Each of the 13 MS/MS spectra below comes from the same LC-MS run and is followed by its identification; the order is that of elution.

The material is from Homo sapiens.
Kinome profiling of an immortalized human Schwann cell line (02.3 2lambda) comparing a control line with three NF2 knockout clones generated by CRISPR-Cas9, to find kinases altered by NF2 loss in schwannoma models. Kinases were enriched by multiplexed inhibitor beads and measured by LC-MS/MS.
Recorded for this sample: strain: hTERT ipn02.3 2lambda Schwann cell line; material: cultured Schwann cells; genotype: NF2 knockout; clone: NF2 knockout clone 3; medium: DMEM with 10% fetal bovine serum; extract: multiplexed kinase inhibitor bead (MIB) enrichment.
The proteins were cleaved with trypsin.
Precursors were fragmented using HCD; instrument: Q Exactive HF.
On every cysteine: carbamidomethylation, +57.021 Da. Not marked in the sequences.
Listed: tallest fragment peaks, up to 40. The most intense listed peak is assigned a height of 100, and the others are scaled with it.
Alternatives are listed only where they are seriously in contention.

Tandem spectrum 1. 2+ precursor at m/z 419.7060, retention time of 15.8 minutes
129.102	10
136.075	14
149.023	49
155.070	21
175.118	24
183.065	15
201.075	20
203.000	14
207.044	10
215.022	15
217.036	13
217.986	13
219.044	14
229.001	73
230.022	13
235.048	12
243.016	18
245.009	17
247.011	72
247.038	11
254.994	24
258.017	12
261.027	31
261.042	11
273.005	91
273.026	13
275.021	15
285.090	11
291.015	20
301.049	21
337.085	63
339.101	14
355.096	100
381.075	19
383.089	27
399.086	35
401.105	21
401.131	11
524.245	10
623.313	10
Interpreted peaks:
y(1): 175.118
imm Y: 136.075
y(4): 524.245
y(5): 623.313
Candidates, best first:
* TNVYEGR: very likely
Formula: C35H55N11O13
Backbone bonds with an ion: 3 of 6

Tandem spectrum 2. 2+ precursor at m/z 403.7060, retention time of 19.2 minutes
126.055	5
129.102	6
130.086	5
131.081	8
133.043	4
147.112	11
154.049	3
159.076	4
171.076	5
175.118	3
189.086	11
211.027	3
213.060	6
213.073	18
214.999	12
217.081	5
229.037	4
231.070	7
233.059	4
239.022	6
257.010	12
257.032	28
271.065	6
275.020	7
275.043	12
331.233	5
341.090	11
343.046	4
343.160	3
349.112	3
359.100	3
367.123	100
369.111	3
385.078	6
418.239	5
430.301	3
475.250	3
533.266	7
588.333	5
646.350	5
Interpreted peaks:
a(2): 189.086
y(1): 147.112
y(1)-H2O: 129.102
y(3): 331.233
y(1)-NH3: 130.086
b(2): 217.081
imm C(cam): 133.043
y(4): 430.301
a(3): 349.112
b(3)-H2O: 359.100
Candidates, best first:
* ESCVAIK: very likely
Formula: C33H59N9O12S
Backbone bonds with an ion: 4 of 6

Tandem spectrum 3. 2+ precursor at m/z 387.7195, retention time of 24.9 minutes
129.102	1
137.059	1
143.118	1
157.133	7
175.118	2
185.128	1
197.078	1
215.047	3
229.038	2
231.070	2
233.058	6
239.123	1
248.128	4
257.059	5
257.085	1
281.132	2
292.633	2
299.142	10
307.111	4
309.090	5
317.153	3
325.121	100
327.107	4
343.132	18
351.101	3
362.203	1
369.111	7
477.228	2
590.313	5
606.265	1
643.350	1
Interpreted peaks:
a(2): 157.133
y(5): 590.313
y(4): 477.228
y(3): 362.203
y(1)-H2O: 129.102
b(2): 185.128
Candidates, best first:
* ALLDNTK: very likely
Formula: C33H59N9O12
Backbone bonds with an ion: 3 of 6

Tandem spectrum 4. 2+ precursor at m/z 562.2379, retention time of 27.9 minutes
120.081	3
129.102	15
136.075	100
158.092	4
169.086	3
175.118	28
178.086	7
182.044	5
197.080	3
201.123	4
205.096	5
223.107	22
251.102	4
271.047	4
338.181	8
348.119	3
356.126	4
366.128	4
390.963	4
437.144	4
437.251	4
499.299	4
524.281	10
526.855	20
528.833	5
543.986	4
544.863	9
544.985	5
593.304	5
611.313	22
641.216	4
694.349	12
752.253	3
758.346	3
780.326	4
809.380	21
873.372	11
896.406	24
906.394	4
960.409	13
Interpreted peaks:
imm Y: 136.075
y(1): 175.118
y(8)-CH4SO: 896.406
y(5): 611.313
a(2): 223.107
y(7)-CH4SO: 809.380
y(8): 960.409
y(6)-CH4SO: 694.349
y(7): 873.372
y(4): 524.281
y(2): 338.181
y(5)-H2O: 593.304
y(3): 437.251
b(2): 251.102
b(3): 366.128
y(1)-NH3: 158.092
y(6): 758.346
b(3)-H2O: 348.119
Candidates, best first:
* YSDM(ox)SSVYR: near certain
Formula: C47H70N12O18S
Backbone bonds with an ion: 8 of 8

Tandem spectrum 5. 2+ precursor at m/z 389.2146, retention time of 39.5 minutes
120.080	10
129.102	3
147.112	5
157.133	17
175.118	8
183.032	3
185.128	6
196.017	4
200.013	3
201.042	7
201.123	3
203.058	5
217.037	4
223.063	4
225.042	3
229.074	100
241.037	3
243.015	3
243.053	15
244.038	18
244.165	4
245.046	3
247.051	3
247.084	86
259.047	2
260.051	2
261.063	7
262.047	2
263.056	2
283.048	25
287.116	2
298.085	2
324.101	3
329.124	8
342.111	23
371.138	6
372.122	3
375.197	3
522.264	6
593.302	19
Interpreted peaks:
y(5): 593.302
a(2): 157.133
imm F: 120.080
b(2): 185.128
y(4): 522.264
y(1): 147.112
y(3): 375.197
y(1)-H2O: 129.102
Candidates, best first:
* ALAFNNK: very likely
Formula: C35H56N10O10
Backbone bonds with an ion: 4 of 6

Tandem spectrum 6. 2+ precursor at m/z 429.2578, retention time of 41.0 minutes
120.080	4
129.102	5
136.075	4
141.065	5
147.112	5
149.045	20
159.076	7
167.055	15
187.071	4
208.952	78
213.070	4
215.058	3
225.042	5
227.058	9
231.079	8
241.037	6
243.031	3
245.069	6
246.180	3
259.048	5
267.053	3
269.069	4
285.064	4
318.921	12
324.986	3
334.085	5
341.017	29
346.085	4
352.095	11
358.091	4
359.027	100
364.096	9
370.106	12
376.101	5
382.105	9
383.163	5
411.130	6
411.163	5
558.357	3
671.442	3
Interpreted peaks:
a(2): 159.076
y(1)-H2O: 129.102
y(1): 147.112
b(2): 187.071
y(2): 246.180
y(6): 671.442
y(5): 558.357
Candidates, best first:
* GEINVVVK: very likely
Formula: C38H68N10O12
Backbone bonds with an ion: 4 of 7

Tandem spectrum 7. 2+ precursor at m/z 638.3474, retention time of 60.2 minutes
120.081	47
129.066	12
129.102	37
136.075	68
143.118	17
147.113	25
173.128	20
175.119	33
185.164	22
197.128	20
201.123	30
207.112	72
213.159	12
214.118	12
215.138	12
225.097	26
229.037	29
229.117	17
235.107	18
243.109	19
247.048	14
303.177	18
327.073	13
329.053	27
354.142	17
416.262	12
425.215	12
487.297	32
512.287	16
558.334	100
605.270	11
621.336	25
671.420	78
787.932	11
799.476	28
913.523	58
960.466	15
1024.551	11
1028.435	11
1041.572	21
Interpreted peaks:
y(5): 558.334
y(6): 671.420
a(2): 207.112
y(8): 913.523
imm F: 120.081
y(1): 175.119
y(4): 487.297
y(7): 799.476
y(9): 1041.572
internal QN: 243.109
y(2): 303.177
b(2): 235.107
y(3): 416.262
y(9)-NH3: 1024.551
b(5): 605.270
Candidates, best first:
* SFQNQIAAIQR: very likely
Formula: C55H90N18O17
Backbone bonds with an ion: 9 of 10

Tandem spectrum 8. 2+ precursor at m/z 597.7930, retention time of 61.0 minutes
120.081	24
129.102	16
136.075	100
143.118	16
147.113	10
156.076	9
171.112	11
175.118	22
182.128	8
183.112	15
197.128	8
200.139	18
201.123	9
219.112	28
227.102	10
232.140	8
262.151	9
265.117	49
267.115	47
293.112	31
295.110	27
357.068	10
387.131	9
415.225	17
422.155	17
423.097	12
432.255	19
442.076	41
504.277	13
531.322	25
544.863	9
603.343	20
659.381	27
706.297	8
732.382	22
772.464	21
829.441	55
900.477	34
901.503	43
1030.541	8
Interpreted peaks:
imm Y: 136.075
y(7): 829.441
a(2): 267.115
y(8): 900.477
b(2): 295.110
y(6): 732.382
y(1): 175.118
y(5): 603.343
y(7)++: 415.225
y(4): 504.277
internal PE: 227.102
y(2): 262.151
Candidates, best first:
* YMAPEVLESR: near certain
Formula: C52H83N13O17S
Backbone bonds with an ion: 7 of 9
Probable co-eluting peptide: YEELQVTVGR (2+), giving y(2) 232.140, b(2) 293.112, b(3) 422.155, y(4) 432.255, y(5) 531.322, y(6) 659.381, y(7) 772.464, y(8) 901.503

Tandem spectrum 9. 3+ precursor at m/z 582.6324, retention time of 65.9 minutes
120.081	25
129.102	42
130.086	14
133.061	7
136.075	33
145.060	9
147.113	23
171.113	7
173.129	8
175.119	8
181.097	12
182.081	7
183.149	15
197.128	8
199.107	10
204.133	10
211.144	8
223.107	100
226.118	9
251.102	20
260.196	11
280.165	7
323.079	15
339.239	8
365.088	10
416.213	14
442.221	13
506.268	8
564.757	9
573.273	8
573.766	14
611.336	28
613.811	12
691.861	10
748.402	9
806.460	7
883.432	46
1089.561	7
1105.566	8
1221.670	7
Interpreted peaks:
a(2): 223.107
y(1)-H2O: 129.102
imm Y: 136.075
y(1): 147.113
b(2): 251.102
y(1)-NH3: 130.086
b(11)++: 613.811
y(2): 260.196
y(12)++: 691.861
y(13)++: 748.402
y(9): 1089.561
Candidates, best first:
* SYIGVHQQIEAEMIK: very likely
Formula: C77H124N20O24S
Backbone bonds with an ion: 6 of 14

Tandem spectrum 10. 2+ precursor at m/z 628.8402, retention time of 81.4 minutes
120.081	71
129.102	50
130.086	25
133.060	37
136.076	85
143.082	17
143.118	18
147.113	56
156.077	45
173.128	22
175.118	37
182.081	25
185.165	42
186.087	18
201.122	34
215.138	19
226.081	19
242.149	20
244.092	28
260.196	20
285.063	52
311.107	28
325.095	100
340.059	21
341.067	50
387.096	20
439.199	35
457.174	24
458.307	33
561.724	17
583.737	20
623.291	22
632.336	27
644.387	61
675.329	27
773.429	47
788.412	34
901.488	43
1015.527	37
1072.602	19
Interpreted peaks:
y(5): 644.387
y(6): 773.429
y(7): 901.488
y(1): 175.118
y(8): 1015.527
y(4): 458.307
b(3): 242.149
Candidates, best first:
* AGLNQEWGLIR: near certain
Formula: C56H89N17O16
Backbone bonds with an ion: 6 of 10

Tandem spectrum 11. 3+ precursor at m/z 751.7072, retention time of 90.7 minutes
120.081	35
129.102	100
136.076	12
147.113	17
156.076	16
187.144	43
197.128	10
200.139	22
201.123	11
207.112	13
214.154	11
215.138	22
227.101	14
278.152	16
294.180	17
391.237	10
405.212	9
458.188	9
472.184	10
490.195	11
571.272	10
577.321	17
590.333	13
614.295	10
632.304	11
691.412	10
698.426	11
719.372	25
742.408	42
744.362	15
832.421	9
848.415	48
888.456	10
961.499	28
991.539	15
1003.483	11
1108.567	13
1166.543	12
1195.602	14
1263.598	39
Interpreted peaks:
y(1)-H2O: 129.102
y(7): 848.415
a(2): 187.144
imm F: 120.081
y(8): 961.499
y(6): 719.372
b(2): 215.138
y(1): 147.113
y(2): 278.152
y(10): 1195.602
y(5): 590.333
y(9): 1108.567
internal PGTM(ox)S: 490.195
b(2)-H2O: 197.128
y(3): 391.237
internal EEAQ: 458.188
b(8): 832.421
Candidates, best first:
* TLKPGTM(ox)SPESFLEEAQIMK: near certain
Formula: C98H161N23O33S2
Backbone bonds with an ion: 11 of 19

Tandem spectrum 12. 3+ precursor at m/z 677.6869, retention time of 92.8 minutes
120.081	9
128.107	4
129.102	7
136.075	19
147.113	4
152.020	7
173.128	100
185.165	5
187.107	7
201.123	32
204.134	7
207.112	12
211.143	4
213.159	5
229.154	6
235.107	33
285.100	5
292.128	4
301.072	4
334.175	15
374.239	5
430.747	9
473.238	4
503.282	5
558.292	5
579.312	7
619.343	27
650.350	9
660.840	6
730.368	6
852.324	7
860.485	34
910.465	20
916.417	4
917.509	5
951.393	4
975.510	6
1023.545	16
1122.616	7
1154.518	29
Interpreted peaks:
y(8): 860.485
y(8)++: 430.747
imm F: 120.081
y(5): 579.312
y(1)-H2O: 129.102
y(9): 917.509
b(9): 916.417
y(1): 147.113
Candidates, best first:
* SHSTGFIEGVVGPALPSTFK: very likely
Formula: C93H143N23O28
Backbone bonds with an ion: 5 of 19

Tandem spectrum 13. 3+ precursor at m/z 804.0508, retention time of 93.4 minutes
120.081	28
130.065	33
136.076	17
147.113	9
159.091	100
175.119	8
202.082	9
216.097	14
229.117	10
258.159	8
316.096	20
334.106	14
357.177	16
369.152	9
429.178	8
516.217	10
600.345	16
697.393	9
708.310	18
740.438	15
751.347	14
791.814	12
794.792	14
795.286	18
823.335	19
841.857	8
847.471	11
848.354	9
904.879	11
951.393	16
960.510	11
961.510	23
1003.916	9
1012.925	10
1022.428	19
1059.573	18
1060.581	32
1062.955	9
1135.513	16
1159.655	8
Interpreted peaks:
imm F: 120.081
y(9): 1022.428
y(7): 823.335
y(6): 708.310
b(3): 357.177
y(8): 951.393
y(10): 1135.513
b(2): 229.117
y(1): 175.119
Candidates, best first:
* VEQLFQVM(ox)NGILAQDSACSQR: very likely
Formula: C100H164N30O35S2
Backbone bonds with an ion: 8 of 20